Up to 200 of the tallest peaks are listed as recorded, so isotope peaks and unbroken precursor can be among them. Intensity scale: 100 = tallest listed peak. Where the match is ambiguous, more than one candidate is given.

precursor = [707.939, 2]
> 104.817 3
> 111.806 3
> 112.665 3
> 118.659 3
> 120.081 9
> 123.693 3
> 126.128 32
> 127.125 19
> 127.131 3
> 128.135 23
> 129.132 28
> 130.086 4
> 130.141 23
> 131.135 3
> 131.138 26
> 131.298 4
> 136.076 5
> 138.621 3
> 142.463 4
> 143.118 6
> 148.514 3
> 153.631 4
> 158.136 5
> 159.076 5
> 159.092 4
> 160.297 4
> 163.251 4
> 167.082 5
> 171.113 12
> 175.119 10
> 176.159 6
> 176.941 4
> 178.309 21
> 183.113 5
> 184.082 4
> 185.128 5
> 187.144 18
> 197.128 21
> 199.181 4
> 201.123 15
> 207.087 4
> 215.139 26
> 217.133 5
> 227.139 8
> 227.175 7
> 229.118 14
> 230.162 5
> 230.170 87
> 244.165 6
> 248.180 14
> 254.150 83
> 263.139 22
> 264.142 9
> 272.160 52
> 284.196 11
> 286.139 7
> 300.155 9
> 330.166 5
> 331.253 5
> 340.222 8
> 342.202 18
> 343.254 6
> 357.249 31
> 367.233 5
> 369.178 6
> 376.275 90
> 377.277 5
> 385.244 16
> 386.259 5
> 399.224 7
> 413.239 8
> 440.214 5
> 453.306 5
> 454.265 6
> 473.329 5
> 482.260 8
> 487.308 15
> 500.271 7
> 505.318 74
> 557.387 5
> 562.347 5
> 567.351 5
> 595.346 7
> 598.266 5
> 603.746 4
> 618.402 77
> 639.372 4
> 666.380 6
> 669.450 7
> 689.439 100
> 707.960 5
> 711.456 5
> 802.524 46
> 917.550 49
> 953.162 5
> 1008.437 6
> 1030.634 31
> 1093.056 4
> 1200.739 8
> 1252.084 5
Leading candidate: LTGLLDLALEK[TMT6plex]
Estimated confidence: confident, 99%
Mods: a TMT 6/10/11-plex tag on K11
Molecular formula: C62[13C]4H116N13[15N]O19
Calculated mass: 1413.8646 Da
Intensity explained: 77%
Cleavages seen: 9 of 10
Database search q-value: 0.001
Observed mass: 1413.863 Da
Residues the ladder does not order: L1-T2
Matched peaks: y4 = 689.439; y1 = 376.275; whole tag = 230.170; b3-H2O = 254.150; y3 = 618.402; y2 = 505.318; b3 = 272.160; y6 = 917.550; y5 = 802.524; reporter ion = 126.128; y7 = 1030.634; a4 = 357.249; reporter ion = 129.132; reporter ion = 131.138; b2 = 215.139; reporter ion = 130.141; reporter ion = 128.135; b2-H2O = 197.128; reporter ion = 127.125; internal-LLD = 342.202; a2 = 187.144; b4 = 385.244; y2-H2O = 487.308; internal-LD-CO = 201.123; internal-LD = 229.118; internal-GL = 171.113; internal-GLL = 284.196; internal-DLA = 300.155; internal-LDLA = 413.239; y9 = 1200.739; internal-LL = 227.175; b6-H2O = 595.346; internal-GLLD = 399.224; a3 = 244.165; internal-GL-CO = 143.118; y1 M+1 = 377.277; internal-TG = 159.076; internal-LA = 185.128; b4-H2O = 367.233; internal-LL-CO = 199.181; reporter ion = 127.131; reporter ion = 131.135

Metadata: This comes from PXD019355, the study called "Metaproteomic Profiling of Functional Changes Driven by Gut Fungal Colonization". Origin (species): Mus musculus. Recorded for this sample: material: jejunal tissue. Proteins were proteolysed with trypsin. Mass spectrometer Orbitrap Fusion Lumos, fragmentation HCD.